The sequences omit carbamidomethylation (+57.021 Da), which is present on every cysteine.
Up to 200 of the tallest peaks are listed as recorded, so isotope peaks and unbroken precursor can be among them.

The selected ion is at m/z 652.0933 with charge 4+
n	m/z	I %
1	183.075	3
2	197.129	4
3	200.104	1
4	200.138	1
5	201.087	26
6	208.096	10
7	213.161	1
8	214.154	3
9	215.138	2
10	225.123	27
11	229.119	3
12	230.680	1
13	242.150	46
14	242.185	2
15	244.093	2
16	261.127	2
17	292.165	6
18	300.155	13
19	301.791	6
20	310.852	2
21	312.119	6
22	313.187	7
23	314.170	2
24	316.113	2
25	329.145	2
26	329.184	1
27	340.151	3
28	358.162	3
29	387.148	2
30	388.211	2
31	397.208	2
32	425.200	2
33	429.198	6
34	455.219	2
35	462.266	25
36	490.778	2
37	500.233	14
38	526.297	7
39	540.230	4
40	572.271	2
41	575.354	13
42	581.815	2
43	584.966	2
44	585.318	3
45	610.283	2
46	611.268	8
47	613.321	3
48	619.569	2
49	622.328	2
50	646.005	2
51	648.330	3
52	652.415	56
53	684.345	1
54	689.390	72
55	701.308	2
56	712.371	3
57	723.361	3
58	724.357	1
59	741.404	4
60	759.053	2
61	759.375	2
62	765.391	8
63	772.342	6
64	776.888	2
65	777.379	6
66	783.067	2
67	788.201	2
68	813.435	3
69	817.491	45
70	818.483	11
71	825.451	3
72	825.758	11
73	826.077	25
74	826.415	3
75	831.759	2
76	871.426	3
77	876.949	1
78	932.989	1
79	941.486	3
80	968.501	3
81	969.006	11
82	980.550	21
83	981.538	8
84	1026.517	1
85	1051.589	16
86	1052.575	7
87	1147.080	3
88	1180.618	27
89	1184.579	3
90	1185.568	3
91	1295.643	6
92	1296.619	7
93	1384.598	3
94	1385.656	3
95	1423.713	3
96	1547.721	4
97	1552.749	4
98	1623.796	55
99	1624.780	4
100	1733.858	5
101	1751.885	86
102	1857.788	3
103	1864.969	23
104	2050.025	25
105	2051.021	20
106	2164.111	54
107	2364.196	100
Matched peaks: 462.266 -> y4 | 575.354 -> y5 +L | 689.390 -> y6 +N | 817.491 -> y7 +K | 980.550 -> y8 +Y | 490.778 -> y8^2 | 1051.589 -> y9 +A | 526.297 -> y9^2 | 1180.618 -> y10 +E | 1295.643 -> y11 +D | 648.330 -> y11^2 | 1423.713 -> y12 +Q | 712.371 -> y12^2 | 1552.749 -> y13 +E | 776.888 -> y13^2 | 1623.796 -> y14 +A | 1751.885 -> y15 +K | 1864.969 -> y16 +I | 932.989 -> y16^2 | 622.328 -> y16^3 | 968.501 -> y17^2 +A | 646.005 -> y17^3 | 684.345 -> y18^3 +D | 2164.111 -> y19 +L | 1147.080 -> y20^2 +E | 2364.196 -> y21 +A | 242.150 -> b2 +LQ | 313.187 -> b3 +A | 581.815 -> y10-H2O^2 | 1733.858 -> y15-H2O | 225.123 -> b2-NH3 | 425.200 -> b4-NH3 | 723.361 -> b7-H2O | 214.154 -> a2 | 183.075 -> int(AE-H2O) | 200.104 -> int(QA) | 200.138 -> int(KA) | 201.087 -> int(AE) | 229.119 -> int(LD) | 242.185 -> int(IK) | 244.093 -> int(QD) | 292.165 -> int(YK) | 300.155 -> int(LDA) | 314.170 -> int(AEL) | 316.113 -> int(DEA) | 329.145 -> int(QAE) | 340.151 -> int(ELD-H2O) | 358.162 -> int(ELD) | 429.198 -> int(AELD)
Sequence: LQAELDAIKAEQDEAYKNLSSLR
Reliability: firm
Modifications: none
Theoretical neutral mass: 2604.3395 Da
Matched intensity: 69%
Bonds covered: 18 of 22
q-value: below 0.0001
Protein: Nuclear segregation protein (SMACR_01685, A0A8S9A1Y0)
Taxon: Sordaria macrospora
Residues whose order the peaks leave open: L1-Q2, S20-R23

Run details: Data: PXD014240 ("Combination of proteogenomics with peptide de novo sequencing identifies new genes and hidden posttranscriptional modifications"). This sample is of Sordaria macrospora origin. Sample details: strain: R19027 (wild type); genotype: wild type; genome: PRJNA391581; material: mycelium; time: 7 days; medium: BMM liquid medium; method: trypsin digestion, pH 8. The digestion used trypsin.